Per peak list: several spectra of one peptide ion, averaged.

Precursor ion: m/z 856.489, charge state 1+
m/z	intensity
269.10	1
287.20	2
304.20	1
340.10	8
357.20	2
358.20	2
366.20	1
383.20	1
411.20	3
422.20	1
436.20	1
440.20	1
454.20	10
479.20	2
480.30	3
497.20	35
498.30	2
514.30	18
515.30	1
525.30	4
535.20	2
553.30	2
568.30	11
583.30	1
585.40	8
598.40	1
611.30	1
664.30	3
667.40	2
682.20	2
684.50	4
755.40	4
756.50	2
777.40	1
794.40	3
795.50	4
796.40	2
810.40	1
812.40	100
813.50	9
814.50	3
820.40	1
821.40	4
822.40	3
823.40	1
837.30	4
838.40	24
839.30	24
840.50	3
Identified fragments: y4-NH3 497.20; p-H2O 838.40; y4 514.30; y5-NH3 568.30; y5 585.40; y4-NH3 M+1 498.30; y4 M+1 515.30
Best hit: TAVAPIER
How sure: confident
Molecular formula: C37H65N11O12
Intensity explained: 30%
Residues whose order the peaks leave open: T1-V3, P5-R8

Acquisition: The sample originates from Rattus norvegicus. Ions fragmented via CID. The fragment scans are low resolution (about ±0.5 m/z).